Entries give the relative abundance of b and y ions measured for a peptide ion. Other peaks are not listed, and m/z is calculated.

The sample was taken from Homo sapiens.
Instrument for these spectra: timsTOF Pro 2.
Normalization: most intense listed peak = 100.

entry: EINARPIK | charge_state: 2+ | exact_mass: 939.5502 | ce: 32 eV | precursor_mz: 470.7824
#mz | I(rel) | label
357.250 | 35 | y3
428.214 | 56 | b4
513.351 | 36 | y4
584.315 | 17 | b5
584.388 | 31 | y5
698.431 | 100 | y6
794.452 | 26 | b7
811.515 | 17 | y7

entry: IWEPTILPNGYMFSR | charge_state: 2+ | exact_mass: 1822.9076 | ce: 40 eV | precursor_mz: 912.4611
#mz | I(rel) | label
300.171 | 100 | b2
409.219 | 23 | y3
429.213 | 96 | b3
526.266 | 57 | b4
540.260 | 75 | y4
627.314 | 53 | b5
703.323 | 49 | y5
740.398 | 80 | b6
760.345 | 29 | y6
853.482 | 10 | b7
874.388 | 34 | y7
950.535 | 10 | b8
971.440 | 75 | y8
1084.524 | 80 | y9
1121.599 | 48 | b10
1197.609 | 66 | y10
1298.656 | 14 | y11
1395.709 | 46 | y12
1524.752 | 91 | y13

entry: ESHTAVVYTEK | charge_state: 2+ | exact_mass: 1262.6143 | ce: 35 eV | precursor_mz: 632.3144
#mz | I(rel) | label
217.082 | 100 | b2
276.155 | 30 | y2
354.141 | 24 | b3
377.203 | 10 | y3
455.188 | 31 | b4
526.226 | 47 | b5
540.266 | 38 | y4
625.294 | 51 | b6
639.335 | 20 | y5
724.362 | 39 | b7
738.403 | 44 | y6
809.440 | 54 | y7
910.488 | 96 | y8
988.473 | 15 | b9

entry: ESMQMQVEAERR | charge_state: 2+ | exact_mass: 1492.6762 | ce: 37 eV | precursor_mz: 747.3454
#mz | I(rel) | label
331.220 | 60 | y2
476.181 | 67 | b4
531.300 | 88 | y4
607.221 | 100 | b5
660.342 | 56 | y5
735.280 | 14 | b6
834.348 | 65 | b7
963.391 | 62 | b8
1018.510 | 12 | y8
1034.428 | 74 | b9
1163.471 | 73 | b10
1319.572 | 14 | b11

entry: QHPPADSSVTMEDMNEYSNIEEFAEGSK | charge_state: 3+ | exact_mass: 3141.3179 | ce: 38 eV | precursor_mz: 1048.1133
#mz | I(rel) | label
266.137 | 18 | b5^2+
291.166 | 69 | y3
491.246 | 80 | y5
510.741 | 59 | b10^2+
562.267 | 44 | y10^2+
576.261 | 86 | b11^2+
638.314 | 64 | y6
640.782 | 72 | b12^2+
646.294 | 28 | b6
687.315 | 43 | y12^2+
698.296 | 64 | b13^2+
763.816 | 57 | b14^2+
767.357 | 58 | y7
808.857 | 47 | y14^2+
820.358 | 39 | b8
820.838 | 40 | b15^2+
885.359 | 100 | b16^2+
896.400 | 74 | y8
919.427 | 28 | b9
931.891 | 36 | y16^2+
966.891 | 82 | b17^2+
996.412 | 62 | y17^2+
1009.484 | 52 | y9
1010.407 | 23 | b18^2+
1020.474 | 41 | b10
1067.428 | 68 | b19^2+
1123.527 | 28 | y10
1123.970 | 35 | b20^2+
1188.491 | 39 | b21^2+
1210.559 | 7 | y11
1253.013 | 52 | b22^2+
1280.558 | 21 | b12
1326.547 | 32 | b23^2+
1362.065 | 29 | b24^2+
1373.622 | 15 | y12
1395.584 | 43 | b13
1426.587 | 43 | b25^2+
1439.108 | 62 | y26^2+
1498.614 | 44 | b27^2+
1502.665 | 8 | y13